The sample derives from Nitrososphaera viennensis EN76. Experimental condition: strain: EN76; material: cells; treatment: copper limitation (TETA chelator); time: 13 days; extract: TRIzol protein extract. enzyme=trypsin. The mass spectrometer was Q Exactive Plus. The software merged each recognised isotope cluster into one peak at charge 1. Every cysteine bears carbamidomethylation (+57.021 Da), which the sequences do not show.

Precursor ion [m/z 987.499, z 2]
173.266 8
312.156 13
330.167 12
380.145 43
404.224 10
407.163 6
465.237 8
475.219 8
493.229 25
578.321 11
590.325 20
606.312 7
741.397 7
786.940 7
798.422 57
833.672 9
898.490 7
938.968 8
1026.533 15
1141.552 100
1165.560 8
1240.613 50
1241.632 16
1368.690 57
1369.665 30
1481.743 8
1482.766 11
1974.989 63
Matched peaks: y11 = 1141.552, y13 = 1368.690, y8 = 798.422, y12 = 1240.613, internal SEY = 380.145, b4 = 493.229, y6 = 590.325, y10 = 1026.533, b3-H2O = 312.156, b3 = 330.167, a5 = 578.321, y4 = 404.224, b4-H2O = 475.219, a4 = 465.237, b5 = 606.312, y14++ = 741.397
Interpretation: LSEYLQVDEVHASVAGTR
Match confidence: near certain, 99%
Modifications: none
Monoisotopic mass: 1972.9854 Da
Explained intensity: 71%
Cleavages seen: 9 of 17
Taxon: Nitrososphaera viennensis
Residues whose order the peaks leave open: L1-E3, E9-V10, H11-A12, S13-V14, A15-R18